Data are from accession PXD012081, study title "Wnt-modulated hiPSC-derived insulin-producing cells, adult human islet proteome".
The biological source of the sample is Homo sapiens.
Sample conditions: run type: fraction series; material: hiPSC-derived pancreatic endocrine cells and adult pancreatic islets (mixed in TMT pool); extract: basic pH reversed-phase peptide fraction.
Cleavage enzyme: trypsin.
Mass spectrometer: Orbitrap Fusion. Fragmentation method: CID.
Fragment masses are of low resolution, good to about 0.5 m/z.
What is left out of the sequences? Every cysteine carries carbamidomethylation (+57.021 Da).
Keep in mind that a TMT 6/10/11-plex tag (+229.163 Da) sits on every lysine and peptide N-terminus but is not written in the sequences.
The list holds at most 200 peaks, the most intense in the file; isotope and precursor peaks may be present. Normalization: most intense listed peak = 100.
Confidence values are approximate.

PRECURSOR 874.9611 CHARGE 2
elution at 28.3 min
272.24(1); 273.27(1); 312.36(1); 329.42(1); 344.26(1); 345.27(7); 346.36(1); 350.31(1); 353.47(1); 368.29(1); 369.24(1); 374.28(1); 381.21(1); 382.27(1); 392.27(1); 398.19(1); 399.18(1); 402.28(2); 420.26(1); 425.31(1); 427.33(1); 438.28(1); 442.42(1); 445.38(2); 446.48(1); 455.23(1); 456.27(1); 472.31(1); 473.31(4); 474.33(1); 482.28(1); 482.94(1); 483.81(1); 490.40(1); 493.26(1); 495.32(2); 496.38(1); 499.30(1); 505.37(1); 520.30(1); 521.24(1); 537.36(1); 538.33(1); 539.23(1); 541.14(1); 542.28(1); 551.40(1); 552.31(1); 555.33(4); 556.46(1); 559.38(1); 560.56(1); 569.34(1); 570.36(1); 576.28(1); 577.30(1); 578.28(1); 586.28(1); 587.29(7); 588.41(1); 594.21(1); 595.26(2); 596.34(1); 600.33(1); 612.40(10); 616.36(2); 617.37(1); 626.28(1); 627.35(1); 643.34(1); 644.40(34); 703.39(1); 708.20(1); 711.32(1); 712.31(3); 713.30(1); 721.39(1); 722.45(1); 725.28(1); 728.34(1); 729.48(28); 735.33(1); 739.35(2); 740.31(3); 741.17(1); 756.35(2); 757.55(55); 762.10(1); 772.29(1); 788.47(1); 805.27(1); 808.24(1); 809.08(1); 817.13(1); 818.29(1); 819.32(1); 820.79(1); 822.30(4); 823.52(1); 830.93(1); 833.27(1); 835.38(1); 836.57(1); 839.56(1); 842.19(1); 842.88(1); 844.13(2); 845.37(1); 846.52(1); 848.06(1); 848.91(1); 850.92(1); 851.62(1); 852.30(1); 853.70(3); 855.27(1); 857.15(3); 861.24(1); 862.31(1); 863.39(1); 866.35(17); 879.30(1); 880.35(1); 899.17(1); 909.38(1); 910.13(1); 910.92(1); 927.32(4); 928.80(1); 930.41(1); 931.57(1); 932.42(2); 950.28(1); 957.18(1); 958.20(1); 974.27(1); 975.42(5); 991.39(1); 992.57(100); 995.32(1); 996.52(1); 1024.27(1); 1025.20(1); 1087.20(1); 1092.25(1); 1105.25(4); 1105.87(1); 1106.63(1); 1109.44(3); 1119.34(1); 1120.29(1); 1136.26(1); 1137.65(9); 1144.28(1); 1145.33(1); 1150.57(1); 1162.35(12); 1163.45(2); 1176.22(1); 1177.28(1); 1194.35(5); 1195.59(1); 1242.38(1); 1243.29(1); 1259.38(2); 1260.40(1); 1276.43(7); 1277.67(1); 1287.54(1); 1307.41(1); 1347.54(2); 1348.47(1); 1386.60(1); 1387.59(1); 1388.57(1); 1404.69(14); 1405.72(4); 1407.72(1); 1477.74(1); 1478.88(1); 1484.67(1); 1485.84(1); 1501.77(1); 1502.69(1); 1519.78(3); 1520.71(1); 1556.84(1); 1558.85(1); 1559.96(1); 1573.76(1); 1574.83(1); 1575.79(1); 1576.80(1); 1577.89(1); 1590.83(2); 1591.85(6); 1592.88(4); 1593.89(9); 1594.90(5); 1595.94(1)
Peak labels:
- 555.33: y5
- 612.40: y6
- 822.30: y8
- 992.57: y10
- 1162.35: y12
- 1404.69: y15
- 345.27: b1
- 402.28: b2
- 473.31: b3
- 587.29: b4
- 644.40: b5
- 757.55: b6
- 927.32: b8
- 1137.65: b10
- 595.26: y6-NH3
- 975.42: y10-NH3
- 739.35: b6-H2O
- 740.31: b6-NH3
- 445.38: a3
- 729.48: a6
- 474.33: b3 13C
- 556.46: y5 13C
- 588.41: b4 13C
- 596.34: y6-NH3 13C
- 741.17: b6-NH3 13C
- 1163.45: y12 13C
- 1405.72: y15 13C
Top hit: DGANGIP(+15.99)GPIGP(+15.99)P(+15.99)GPR - 0.45 / DGANGIP(+15.99)GPIGPP(+15.99)GP(+15.99)R - 0.25 / other - 0.30
The fragments leave the site open.
Measured neutral mass: 1747.908 Da